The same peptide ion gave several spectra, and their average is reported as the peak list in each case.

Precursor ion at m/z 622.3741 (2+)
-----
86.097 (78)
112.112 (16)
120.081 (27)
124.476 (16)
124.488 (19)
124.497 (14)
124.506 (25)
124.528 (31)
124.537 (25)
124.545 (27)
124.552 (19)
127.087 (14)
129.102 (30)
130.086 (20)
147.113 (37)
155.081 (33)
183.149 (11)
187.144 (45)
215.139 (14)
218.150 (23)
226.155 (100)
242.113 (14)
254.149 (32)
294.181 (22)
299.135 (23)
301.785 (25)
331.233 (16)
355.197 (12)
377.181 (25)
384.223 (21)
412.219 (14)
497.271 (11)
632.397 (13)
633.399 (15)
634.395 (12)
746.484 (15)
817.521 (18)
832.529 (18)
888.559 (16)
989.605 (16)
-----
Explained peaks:
- y1 +K, 147.113
- y2 +F, 294.181
- y5 +NIL, 634.395
- y7 +VV, 832.529
- b2 +PG, 155.081
- b3 +S, 242.113
- b4 +G, 299.135
- b5 +I, 412.219
- y1-18, 129.102
- y1-17, 130.086
- a2, 127.087
- a5, 384.223
- immonium L/I, 86.097
- immonium F, 120.081
Peptide call: PGSGIVVNILFK [99%]
Calculated monoisotopic mass: 1242.7336 Da
Residues the ladder does not order: P1-G2, N8-L10

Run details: Taxon: Escherichia coli. Precursor fragmentation: HCD.